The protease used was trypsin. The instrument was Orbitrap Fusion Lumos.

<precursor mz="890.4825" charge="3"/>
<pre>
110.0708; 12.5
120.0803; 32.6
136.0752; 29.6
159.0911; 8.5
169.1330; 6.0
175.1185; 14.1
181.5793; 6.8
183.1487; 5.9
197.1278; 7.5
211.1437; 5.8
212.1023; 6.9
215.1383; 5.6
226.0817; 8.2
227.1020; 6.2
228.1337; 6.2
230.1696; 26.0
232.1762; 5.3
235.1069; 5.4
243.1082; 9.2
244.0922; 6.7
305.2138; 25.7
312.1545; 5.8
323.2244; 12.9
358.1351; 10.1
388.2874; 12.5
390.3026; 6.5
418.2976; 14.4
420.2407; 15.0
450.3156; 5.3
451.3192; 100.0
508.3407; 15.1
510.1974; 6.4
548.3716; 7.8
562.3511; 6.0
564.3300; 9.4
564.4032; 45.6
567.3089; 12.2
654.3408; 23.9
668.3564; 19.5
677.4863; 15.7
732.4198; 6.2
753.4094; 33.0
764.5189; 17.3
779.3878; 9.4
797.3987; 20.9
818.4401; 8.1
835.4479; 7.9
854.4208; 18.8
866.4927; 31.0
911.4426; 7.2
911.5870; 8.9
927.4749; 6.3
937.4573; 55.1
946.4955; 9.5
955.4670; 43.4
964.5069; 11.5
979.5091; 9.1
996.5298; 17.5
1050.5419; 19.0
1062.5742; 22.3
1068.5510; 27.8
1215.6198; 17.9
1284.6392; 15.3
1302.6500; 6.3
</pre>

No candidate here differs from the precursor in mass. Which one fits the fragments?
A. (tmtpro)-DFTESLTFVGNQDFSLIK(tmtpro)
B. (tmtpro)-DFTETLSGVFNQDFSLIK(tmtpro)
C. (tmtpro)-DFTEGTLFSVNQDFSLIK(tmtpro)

The peptide is (tmtpro)-DFTEGTLFSVNQDFSLIK(tmtpro) (C).

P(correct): 99%
Peaks accounted for:
* 120.08 = immonium F
* 197.13 = internal TL-H2O
* 215.14 = internal TL
* 235.11 = internal FS
* 243.11 = internal NQ
* 244.09 = internal QD
* 305.21 = cleaved tag
* 358.14 = internal NQD
* 420.24 = b1+
* 451.32 = y1+
* 564.40 = y2+
* 567.31 = b2+
* 668.36 = b3+
* 677.49 = y3+
* 764.52 = y4+
* 779.39 = b4-H2O+
* 797.40 = b4+
* 854.42 = b5+
* 911.59 = y5+
* 927.47 = a6+
* 937.46 = b6-H2O+
* 955.47 = b6+
* 1050.54 = b7-H2O+
* 1068.55 = b7+
* 1215.62 = b8+
* 1284.64 = b9-H2O+
* 1302.65 = b9+